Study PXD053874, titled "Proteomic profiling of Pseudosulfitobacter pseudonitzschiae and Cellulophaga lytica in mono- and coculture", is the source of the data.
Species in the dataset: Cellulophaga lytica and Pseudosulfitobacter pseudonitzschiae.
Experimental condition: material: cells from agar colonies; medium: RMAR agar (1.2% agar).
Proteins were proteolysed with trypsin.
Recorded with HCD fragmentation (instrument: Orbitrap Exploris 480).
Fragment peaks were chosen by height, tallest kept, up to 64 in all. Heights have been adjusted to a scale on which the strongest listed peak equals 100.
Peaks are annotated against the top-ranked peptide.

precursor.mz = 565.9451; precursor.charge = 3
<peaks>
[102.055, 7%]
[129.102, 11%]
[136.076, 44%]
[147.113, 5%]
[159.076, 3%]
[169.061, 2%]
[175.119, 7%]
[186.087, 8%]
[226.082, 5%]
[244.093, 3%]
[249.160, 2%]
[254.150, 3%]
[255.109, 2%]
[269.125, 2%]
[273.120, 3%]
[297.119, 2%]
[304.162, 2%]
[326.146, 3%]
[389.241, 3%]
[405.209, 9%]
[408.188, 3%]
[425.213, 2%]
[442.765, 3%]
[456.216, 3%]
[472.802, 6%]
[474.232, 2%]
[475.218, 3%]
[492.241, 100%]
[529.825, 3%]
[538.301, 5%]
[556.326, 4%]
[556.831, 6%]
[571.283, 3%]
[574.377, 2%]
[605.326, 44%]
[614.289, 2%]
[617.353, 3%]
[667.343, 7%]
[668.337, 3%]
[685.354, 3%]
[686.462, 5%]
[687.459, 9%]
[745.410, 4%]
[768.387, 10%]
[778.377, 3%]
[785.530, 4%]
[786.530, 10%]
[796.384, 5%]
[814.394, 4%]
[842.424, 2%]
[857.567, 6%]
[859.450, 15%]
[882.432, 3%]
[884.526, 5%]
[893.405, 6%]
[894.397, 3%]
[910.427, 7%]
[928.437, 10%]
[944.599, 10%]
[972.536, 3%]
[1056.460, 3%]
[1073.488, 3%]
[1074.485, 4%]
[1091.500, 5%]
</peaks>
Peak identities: {"y1 +R": 175.119, "y2 +E": 304.162, "y3 +T": 405.209, "y4 +S": 492.241, "y5 +I": 605.326, "y6 +Y": 768.387, "y7 +N": 882.432, "b2 +EN": 244.093, "b6": 685.354, "b7 +E": 814.394, "b8 +N": 928.437, "b9 +Y": 1091.500, "y4-18": 474.232, "y4-17": 475.218, "b2-18": 226.082, "b3-18": 297.119, "b4-18": 425.213, "b5-18": 538.301, "b6-18": 667.343, "b7-18": 796.384, "b8-18": 910.427, "b9-18": 1073.488, "a1": 102.055, "internal NA": 186.087, "Y immonium": 136.076, "b9-18+i": 1074.485}
Rank 1: ENAKLEENYISTER (very strong, 99%)
Mods: none
Elemental formula: C71H114N20O28
Monoisotopic mass: 1694.8111 Da
Species: Cellulophaga lytica
Observed mass: 1694.813 Da
Residues whose order the peaks leave open: E1-N2, A3-E6
Probably co-isolated: GTINQEVLEK (2+), giving y1 147.113, b2 159.076, y3 389.241, y5 617.353, y6 745.410, y7 859.450, y8 972.536